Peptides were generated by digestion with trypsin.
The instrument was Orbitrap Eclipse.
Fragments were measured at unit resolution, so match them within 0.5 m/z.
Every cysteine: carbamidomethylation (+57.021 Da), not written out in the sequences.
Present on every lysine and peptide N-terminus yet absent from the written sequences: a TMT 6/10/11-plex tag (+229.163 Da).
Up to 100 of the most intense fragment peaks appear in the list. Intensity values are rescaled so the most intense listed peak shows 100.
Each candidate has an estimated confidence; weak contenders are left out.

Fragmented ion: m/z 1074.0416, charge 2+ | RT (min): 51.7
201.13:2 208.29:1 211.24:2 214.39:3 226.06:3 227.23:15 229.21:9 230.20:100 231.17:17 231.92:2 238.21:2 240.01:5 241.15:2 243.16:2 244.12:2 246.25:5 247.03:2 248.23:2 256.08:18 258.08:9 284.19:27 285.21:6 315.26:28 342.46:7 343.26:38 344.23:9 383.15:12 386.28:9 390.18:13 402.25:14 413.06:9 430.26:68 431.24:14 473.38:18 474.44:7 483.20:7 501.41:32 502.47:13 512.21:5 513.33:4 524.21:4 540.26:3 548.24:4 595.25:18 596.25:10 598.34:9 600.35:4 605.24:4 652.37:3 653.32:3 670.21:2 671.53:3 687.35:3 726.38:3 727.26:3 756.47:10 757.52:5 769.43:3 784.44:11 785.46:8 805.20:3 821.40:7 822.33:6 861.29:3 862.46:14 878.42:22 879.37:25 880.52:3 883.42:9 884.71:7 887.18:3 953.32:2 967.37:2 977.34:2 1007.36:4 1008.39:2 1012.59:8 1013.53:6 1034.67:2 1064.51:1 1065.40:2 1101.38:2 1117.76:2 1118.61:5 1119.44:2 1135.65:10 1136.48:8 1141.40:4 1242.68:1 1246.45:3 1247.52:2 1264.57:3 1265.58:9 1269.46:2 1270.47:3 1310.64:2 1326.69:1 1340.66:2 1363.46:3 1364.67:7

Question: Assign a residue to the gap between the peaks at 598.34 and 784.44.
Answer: gap=186.10; residue=tryptophan (W); residue mass=186.08

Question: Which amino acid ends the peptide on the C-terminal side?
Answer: Arginine [R].

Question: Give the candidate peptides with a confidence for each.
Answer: LSAPWVEQEGPEYWAR
Confidence: 99%
Competing matches: n/a

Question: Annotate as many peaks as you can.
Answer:
430.26	b2
343.26	b1
501.41	b3
315.26	a1
878.42	y7
595.25	y4
473.38	a3
431.24	b2 M+1
402.25	a2
502.47	b3 M+1
784.44	b5
756.47	a5
1135.65	y9
883.42	b6
229.21	y2-NH3
598.34	b4
1012.59	b7
1136.48	y9 M+1
821.40	y6
1013.53	b7 M+1
246.25	y2
1007.36	y8
1246.45	y10-H2O
861.29	y7-NH3
1264.57	y10
1008.39	y8 M+1
1326.69	b10

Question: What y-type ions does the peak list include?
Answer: y2, y4, y6, y7, y8, y9 and y10.

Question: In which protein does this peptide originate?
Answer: H-2 class I histocompatibility antigen, TLA(B) alpha chain (H2-T3, P14432), residues 73 to 88; the same sequence is also encoded elsewhere (other genes: 3).

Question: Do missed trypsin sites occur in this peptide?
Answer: None were missed.